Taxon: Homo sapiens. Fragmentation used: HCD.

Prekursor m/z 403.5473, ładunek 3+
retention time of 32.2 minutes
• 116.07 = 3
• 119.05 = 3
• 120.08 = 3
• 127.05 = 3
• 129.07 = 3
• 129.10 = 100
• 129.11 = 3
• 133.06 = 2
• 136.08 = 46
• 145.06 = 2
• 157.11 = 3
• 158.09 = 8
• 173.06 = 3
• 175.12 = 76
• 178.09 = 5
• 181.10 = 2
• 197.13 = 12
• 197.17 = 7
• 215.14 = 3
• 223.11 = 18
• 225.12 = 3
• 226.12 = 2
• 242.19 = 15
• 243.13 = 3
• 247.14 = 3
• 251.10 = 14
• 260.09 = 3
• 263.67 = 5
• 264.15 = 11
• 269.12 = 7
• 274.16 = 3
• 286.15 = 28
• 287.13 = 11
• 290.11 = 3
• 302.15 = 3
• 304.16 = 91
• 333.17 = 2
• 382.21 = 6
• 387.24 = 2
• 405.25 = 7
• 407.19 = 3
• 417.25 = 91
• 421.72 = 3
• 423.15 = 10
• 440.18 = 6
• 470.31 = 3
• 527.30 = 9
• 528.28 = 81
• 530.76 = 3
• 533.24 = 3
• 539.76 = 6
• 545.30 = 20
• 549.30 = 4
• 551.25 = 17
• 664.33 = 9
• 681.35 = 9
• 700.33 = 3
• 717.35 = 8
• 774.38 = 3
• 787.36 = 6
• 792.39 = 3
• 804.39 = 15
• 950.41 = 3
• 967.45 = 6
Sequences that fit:
* LKYSGDQLER - confident
Formula: C52H85N15O18
Monoisotopic mass: 1207.6197 Da
Precursor error: +0.3 ppm
Intensity explained: 73%
Bond coverage: 8 of 9
Protein match: Apoptosis facilitator Bcl-2-like protein 14 (BCL2L14, Q9BZR8)
Protein positions: 216-225
Protein's organism: Homo sapiens
Observed mass: 1207.620 Da
Labelled peaks: {"SG-H2O internal": 127.05, "imm. R": 129.11, "imm. Y": 136.08, "SG internal": 145.06, "y1-H2O": 157.11, "y1-NH3": 158.09, "GD internal": 173.06, "y1": 175.12, "LE-CO internal": 215.14, "YS-CO internal": 223.11, "LE-H2O internal": 225.12, "b2": 242.19, "LE internal": 243.13, "YS internal": 251.10, "SGD internal": 260.09, "y4-H2O++": 264.15, "y2-H2O": 286.15, "y2": 304.16, "b3-H2O": 387.24, "b3": 405.25, "y3": 417.25, "YSGD internal": 423.15, "y4-H2O": 527.30, "y4-NH3": 528.28, "y9-NH3++": 539.76, "y4": 545.30, "b5": 549.30, "b6": 664.33, "y6-NH3": 700.33, "y6": 717.35, "b7-H2O": 774.38, "y7-NH3": 787.36, "b7": 792.39, "y7": 804.39, "y8-NH3": 950.41, "y8": 967.45}